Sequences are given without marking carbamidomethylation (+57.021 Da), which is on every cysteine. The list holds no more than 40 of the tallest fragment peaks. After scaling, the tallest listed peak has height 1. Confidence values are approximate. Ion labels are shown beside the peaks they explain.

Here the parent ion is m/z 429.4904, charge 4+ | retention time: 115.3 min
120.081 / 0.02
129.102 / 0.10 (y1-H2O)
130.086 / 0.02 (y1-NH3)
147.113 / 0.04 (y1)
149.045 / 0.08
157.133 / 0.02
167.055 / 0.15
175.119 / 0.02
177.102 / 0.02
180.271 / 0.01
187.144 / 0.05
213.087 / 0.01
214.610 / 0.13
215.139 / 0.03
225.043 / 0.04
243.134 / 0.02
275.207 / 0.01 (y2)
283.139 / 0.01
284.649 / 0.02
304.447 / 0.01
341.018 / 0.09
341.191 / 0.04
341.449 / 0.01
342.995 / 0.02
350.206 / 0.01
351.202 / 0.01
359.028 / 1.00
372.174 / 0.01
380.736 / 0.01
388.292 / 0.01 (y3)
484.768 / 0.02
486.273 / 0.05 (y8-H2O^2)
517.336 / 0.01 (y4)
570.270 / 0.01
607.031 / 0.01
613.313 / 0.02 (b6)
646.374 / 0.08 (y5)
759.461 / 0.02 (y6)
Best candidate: AKMPNALETIEELKK
ID confidence: fairly high
Modified residues: none
Elemental formula: C75H131N19O24S
Precursor mass error: -0.6 ppm
Matched intensity: 16%
Cleavages seen: 7 of 14
Source protein: Aconitate hydratase B (acnB, B9L6J0)
Residues: 208-222
Precursor neutral mass: 1713.932 Da

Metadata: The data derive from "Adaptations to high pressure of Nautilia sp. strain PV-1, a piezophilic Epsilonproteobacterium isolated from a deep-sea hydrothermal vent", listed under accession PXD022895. The specimen is from Nautilia sp. PV-1. Recorded for this sample: strain: PV-1; material: cells; genome: NZ_CP026530. Proteolysis: trypsin. The mass spectrometer used for acquisition was Q Exactive HF.